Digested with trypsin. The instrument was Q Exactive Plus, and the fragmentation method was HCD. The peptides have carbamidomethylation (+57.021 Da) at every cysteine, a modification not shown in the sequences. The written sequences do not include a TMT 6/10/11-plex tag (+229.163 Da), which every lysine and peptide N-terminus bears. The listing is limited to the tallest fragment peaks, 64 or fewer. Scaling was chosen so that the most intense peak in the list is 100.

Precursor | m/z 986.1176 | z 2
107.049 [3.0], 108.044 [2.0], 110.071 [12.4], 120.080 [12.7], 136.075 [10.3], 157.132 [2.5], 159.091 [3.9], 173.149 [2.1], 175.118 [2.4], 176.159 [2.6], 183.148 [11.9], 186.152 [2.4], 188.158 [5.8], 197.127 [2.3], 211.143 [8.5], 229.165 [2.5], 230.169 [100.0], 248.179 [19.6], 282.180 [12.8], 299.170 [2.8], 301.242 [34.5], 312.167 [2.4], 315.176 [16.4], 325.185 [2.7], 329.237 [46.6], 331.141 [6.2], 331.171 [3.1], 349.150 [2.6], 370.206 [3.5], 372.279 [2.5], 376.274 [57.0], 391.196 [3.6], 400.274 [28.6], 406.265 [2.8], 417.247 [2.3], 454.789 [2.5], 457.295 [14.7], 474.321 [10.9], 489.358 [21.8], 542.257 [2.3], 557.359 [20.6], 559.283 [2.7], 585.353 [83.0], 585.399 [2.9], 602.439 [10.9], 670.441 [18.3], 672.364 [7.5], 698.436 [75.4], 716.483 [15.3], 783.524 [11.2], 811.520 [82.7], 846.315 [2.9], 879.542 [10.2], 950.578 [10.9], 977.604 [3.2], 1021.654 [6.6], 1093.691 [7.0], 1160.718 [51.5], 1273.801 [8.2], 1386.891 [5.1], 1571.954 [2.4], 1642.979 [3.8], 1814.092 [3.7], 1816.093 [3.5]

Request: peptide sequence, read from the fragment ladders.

The precursor is at m/z 986.1176, its charge is 2+, and its neutral mass is 1970.221 Da.

From a start of water plus a proton (19.018), the y ions read from the C-terminal end:
y1 376.274: +357.256 = K(+229.16)
y2 489.358: +113.084 = L/I
y3 602.439: +113.081 = L/I
y4 716.483: +114.044 = N
y5 879.542: +163.059 = Y
y6 950.578: +71.036 = A
y8 1160.718: +210.140 = a gap (could be L/I + P, in either order)
y9 1273.801: +113.083 = L/I
y10 1386.891: +113.090 = L/I
y12 1571.954: +185.063 = a gap (could be A + N, or G + Q, in either order)
Gap from the last y ion to MH+: 399.27 = a gap (could be A + V, or G + L/I, after taking off the terminal +229.16, in either order)

b ladder, read from the N-terminal end, beginning with a proton (1.007):
b1 329.237: +328.230 = V with the terminal +229.16
b2 400.274: +71.037 = A
b3 457.295: +57.021 = G
b4 585.353: +128.058 = Q
b5 698.436: +113.083 = L/I
b6 811.520: +113.084 = L/I
b8 1021.654: +210.134 = a gap (could be L/I + P, in either order)

Putting the steps together: VAGQLL(210.134 Da)AYNLLK. This is not a full sequence. Each L may be isoleucine.

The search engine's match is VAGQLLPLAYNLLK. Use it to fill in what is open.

- PL: calculated 210.137, observed 210.134
Peptide mass: 1970.233 Da (calculated).

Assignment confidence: 99%
Interpreted peaks: imm. Y (136.075), internal LP-CO (183.148), internal LP (211.143), tag ion (230.169), internal PLA (282.180), internal GQL (299.170), a1 (301.242), b1 (329.237), internal AYN (349.150), internal AGQL (370.206), a2 (372.279), y1 (376.274), internal YNL (391.196), b2 (400.274), b3 (457.295), y2 (489.358), a4 (557.359), internal PLAYN (559.283), b4 (585.353), y3 (602.439), a5 (670.441), internal PLAYNL (672.364), b5 (698.436), y4 (716.483), a6 (783.524), b6 (811.520), y5 (879.542), y6 (950.578), prec-NH3(2+) (977.604), b8 (1021.654), y8 (1160.718), y9 (1273.801), y10 (1386.891), y12 (1571.954)